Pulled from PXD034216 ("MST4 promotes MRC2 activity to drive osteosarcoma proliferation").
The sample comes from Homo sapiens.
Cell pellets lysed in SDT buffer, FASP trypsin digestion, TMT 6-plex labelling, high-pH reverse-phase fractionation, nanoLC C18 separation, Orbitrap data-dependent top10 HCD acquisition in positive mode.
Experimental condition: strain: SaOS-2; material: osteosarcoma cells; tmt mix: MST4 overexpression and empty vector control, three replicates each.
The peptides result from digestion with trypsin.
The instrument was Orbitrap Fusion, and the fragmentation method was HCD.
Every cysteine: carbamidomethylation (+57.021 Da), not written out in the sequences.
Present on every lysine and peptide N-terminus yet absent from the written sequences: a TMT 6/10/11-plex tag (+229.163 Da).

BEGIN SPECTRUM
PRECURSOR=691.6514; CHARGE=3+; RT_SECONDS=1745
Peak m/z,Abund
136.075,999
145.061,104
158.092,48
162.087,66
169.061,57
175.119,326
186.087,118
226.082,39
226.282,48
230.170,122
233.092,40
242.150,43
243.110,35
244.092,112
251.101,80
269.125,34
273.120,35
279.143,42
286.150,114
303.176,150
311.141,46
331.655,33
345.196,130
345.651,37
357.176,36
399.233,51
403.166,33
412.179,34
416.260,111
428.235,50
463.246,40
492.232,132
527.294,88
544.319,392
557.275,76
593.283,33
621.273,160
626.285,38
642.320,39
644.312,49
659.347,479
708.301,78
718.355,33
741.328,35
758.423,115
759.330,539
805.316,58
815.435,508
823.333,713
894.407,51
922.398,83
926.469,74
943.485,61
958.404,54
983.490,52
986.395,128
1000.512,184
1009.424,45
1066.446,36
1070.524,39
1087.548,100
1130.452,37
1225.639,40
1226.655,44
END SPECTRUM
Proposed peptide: DM(+15.99)ESDYSGQGVDQLQR, probability 99%
Intensity explained: 91% | Bonds covered: 15 of 15 | Taxon: Homo sapiens | Measured neutral mass: 2071.932 Da
Marked peaks: Y immonium (136.075), int. SG (145.061), y1-NH3 (158.092), y1 (175.119), int. GQ (186.087), tag ion (230.170), int. YS-H2O (233.092), int. QL (242.150), int. GQG (243.110), int. DQ (244.092), int. YS (251.101), int. SGQ (273.120), y2-NH3 (286.150), y2 (303.176), b1 (345.196), int. DQL (357.176), y3-NH3 (399.233), y3 (416.260), b2-CH4SO (428.235), y8-H2O(2+) (463.246), b2 (492.232), y4-NH3 (527.294), y4 (544.319), b3-CH4SO (557.275), a3 (593.283), b3 (621.273), y5-NH3 (642.320), b4-CH4SO (644.312), y5 (659.347), b4 (708.301), y6 (758.423), b5-CH4SO (759.330), b5-H2O (805.316), y7 (815.435), b5 (823.333), b6-CH4SO (922.398), y8-NH3 (926.469), y8 (943.485), a6 (958.404), y9-NH3 (983.490), b6 (986.395), y9 (1000.512), b7-CH4SO (1009.424), b8-CH4SO (1066.446), y10-NH3 (1070.524), y10 (1087.548), b8 (1130.452)